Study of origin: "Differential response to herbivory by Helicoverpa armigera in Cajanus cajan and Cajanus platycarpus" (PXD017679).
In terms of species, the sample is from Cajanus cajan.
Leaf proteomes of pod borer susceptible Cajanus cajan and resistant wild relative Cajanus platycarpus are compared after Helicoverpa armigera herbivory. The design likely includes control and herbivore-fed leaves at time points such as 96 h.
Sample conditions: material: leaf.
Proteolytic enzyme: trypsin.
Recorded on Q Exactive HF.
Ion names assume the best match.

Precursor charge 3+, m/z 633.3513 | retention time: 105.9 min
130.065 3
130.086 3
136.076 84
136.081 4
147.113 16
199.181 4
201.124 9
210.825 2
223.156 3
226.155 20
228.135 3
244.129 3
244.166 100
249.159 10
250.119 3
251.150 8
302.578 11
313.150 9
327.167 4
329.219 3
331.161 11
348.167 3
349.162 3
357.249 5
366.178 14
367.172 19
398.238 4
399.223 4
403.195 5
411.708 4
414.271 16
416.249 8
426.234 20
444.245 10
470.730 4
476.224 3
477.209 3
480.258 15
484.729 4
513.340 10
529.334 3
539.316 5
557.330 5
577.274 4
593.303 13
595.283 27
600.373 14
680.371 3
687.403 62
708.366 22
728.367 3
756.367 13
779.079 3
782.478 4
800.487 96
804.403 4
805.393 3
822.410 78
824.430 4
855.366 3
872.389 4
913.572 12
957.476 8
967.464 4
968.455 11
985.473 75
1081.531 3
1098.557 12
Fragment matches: 147.113 y1 +K, 244.166 y2 +P, 357.249 y3 +L, 414.271 y4 +G, 513.340 y5 +V, 600.373 y6 +S, 687.403 y7 +S, 800.487 y8 +L, 913.572 y9 +I, 367.172 b3 +TQH, 480.258 b4 +L, 595.283 b5 +D, 708.366 b6 +L, 822.410 b7 +N, 411.708 b7++, 985.473 b8 +Y, 1098.557 b9 +I, 130.086 y1-NH3, 226.155 y2-H2O, 782.478 y8-H2O, 349.162 b3-H2O, 577.274 b5-H2O, 804.403 b7-H2O, 403.195 b7-NH3++, 967.464 b8-H2O, 968.455 b8-NH3, 484.729 b8-NH3++, 1081.531 b9-NH3, 680.371 a6, 957.476 a8, 201.124 internal LS, 223.156 internal HL-CO, 228.135 internal LN, 244.129 internal SVG, 251.150 internal HL, 331.161 internal SSVG, 366.178 internal HLD, 136.076 immonium Y
Call: TQHLDLNYILSSVGLPK 99%
Monoisotopic mass: 1897.0309 Da
Explained intensity: 82%
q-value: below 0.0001
Protein: glutamate synthase (ferredoxin) (KK1_032080, A0A151RUY7)
Taxon: Cajanus cajan
Residues the ladder does not order: T1-H3